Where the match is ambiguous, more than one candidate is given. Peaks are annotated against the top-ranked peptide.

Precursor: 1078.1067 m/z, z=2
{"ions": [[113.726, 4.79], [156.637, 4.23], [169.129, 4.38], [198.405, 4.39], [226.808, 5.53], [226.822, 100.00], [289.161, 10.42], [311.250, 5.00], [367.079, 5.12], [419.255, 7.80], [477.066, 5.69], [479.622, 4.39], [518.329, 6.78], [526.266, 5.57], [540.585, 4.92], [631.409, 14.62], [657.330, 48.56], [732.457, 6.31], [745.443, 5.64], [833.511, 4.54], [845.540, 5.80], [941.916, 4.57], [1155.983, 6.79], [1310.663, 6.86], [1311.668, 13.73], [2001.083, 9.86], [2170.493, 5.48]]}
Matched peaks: y2 +NR 289.161, y6 657.330, y13 1310.663, b1 +[+304.2071]-N 419.255, b2 +V 518.329, b3 +L 631.409, b4 +T 732.457, b5 +I 845.540
Best hit: [+304.2071]-NVLTIPLSALGDPVGDNR (prob. 0.90)
PTMs: a TMTpro tag on the N-terminus | Molecular formula: C88[13C]7H160N24[15N]2O30 | Error: +0.9 ppm | Bond coverage: 7 of 17 | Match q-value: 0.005 | Observed mass: 2154.199 Da

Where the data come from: Protein cleavage by trypsin. The data come from Orbitrap Fusion Lumos.